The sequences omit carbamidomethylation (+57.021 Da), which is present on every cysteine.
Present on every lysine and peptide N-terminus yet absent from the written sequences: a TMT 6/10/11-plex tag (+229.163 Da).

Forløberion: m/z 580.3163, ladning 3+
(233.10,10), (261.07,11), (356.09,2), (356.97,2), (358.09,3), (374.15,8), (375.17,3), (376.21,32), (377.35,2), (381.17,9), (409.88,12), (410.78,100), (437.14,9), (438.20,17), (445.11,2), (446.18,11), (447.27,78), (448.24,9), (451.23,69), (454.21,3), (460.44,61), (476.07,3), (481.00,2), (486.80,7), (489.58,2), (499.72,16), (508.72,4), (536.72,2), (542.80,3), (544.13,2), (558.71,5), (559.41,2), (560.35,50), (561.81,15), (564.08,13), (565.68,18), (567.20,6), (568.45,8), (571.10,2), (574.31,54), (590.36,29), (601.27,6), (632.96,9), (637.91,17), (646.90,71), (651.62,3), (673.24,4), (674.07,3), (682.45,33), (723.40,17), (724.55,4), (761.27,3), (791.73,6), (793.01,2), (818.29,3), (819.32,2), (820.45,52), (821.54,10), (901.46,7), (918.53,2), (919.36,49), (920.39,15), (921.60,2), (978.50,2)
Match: AHYCGTPYLAK 0.99
Formula: C74[13C]8H125N17[15N]2O20S | Calculated monoisotopic mass: 1737.9278 Da | Share of listed intensity explained: 81% | From protein: Vacuolar protein sorting-associated protein 1 (VPS1, P21576)
Labelled peaks: {"376.21": "y1", "377.35": "y1 isotope", "381.17": "b4++", "409.88": "b5++", "410.78": "y5++", "438.20": "b2", "447.27": "y2", "448.24": "y2 isotope", "451.23": "b6-H2O++", "460.44": "b6++", "499.72": "b7-H2O++", "508.72": "b7++", "560.35": "y3", "574.31": "p-H2O+++", "590.36": "b8++", "601.27": "b3", "637.91": "b9-H2O++", "646.90": "b9++", "682.45": "b10++", "723.40": "y4", "724.55": "y4 isotope", "761.27": "b4", "818.29": "b5", "819.32": "b5 isotope", "820.45": "y5", "821.54": "y5 isotope", "919.36": "b6", "920.39": "b6 isotope", "978.50": "y7"}

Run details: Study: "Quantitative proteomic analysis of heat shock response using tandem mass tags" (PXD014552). In terms of species, the sample is from Saccharomyces cerevisiae. Sample details: run type: fraction series; method: TMT 2-plex, multinotch SPS-MS3, Orbitrap Fusion; fraction: super-fraction 9. Expect fragment mass errors of up to 0.5 m/z.